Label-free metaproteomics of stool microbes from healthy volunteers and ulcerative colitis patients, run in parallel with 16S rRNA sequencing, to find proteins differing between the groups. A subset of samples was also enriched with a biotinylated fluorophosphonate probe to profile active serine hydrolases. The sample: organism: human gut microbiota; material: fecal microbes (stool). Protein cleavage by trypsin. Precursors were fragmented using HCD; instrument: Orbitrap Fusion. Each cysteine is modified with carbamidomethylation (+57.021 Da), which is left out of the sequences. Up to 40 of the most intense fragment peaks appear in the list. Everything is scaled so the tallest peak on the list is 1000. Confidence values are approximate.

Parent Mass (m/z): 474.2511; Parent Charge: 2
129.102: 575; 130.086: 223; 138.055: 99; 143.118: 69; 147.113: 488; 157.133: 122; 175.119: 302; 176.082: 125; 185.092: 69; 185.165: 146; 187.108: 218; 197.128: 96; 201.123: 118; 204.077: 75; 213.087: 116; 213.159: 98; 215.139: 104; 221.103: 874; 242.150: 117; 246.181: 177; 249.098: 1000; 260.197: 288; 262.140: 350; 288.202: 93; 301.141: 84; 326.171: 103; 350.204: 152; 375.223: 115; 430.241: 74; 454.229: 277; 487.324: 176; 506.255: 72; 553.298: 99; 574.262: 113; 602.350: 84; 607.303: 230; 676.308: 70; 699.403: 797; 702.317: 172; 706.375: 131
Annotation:
147.113 y1 +K
246.181 y2 +V
487.324 y4 +IQ
602.350 y5 +D
699.403 y6 +P
350.204 y6²⁺
249.098 b2 +[-17.0265]-QH
574.262 b5 +PDI
702.317 b6 +Q
129.102 y1-H2O
130.086 y1-NH3
221.103 a2
185.092 PD-CO internal
213.087 PD internal
242.150 IQ internal
326.171 PDI internal
454.229 PDIQ internal
553.298 PDIQV internal
First choice: [-17.0265]-QHPDIQVK (0.99)
Mods: cyclisation to pyroglutamate on the N-terminus | Monoisotopic mass: 946.4872 Da | Intensity explained: 65% | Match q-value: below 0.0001 | Stretches of unproven order: Q1-H2